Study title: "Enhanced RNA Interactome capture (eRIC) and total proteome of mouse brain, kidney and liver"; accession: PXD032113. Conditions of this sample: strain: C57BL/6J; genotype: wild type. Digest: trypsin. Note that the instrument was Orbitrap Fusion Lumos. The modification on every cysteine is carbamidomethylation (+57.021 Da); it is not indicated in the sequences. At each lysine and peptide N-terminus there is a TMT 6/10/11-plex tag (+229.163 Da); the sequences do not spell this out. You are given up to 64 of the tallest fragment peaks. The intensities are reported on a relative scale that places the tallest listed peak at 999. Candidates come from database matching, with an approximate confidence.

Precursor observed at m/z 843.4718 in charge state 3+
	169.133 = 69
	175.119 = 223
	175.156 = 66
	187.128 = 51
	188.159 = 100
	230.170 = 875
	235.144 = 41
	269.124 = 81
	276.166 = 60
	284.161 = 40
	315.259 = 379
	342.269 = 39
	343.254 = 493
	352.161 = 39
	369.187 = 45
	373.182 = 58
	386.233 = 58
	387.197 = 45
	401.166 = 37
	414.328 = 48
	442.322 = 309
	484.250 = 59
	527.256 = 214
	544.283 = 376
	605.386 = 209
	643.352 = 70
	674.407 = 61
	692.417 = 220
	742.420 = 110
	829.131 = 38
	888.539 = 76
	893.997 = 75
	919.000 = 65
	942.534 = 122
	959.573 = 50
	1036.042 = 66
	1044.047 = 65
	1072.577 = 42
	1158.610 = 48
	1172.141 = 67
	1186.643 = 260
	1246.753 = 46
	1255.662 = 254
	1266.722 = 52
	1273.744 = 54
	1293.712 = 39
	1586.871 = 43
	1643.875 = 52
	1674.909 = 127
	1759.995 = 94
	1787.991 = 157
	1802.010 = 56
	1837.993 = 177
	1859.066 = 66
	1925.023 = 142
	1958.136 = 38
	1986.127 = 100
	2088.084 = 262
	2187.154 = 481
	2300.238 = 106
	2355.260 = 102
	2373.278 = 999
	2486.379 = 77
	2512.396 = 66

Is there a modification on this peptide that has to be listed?
No, none.

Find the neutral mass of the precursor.
The value is 2527.394 Da, the product of (m/z − 1.00728) and 3.

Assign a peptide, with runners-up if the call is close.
{"IVYSPVAGTRPSESIVVPGNTR": "firm, 99%"}

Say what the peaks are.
[(175.119, "y1"), (276.166, "y2"), (544.283, "y5"), (643.352, "y6"), (742.420, "y7"), (942.534, "y9"), (1158.610, "y11"), (1255.662, "y12"), (919.000, "y18 2+"), (1044.047, "y20 2+"), (343.254, "b1"), (442.322, "b2"), (605.386, "b3"), (692.417, "b4"), (888.539, "b6"), (959.573, "b7"), (1273.744, "b10"), (1586.871, "b13"), (893.997, "b15 2+"), (373.182, "y3-NH3"), (527.256, "y5-NH3"), (674.407, "b4-H2O"), (315.259, "a1"), (414.328, "a2"), (269.124, "internal PGN"), (284.161, "internal SPV"), (401.166, "internal PSES"), (230.170, "whole tag")]

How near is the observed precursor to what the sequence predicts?
Theory gives m/z 843.4727; the error is then -1.0 ppm.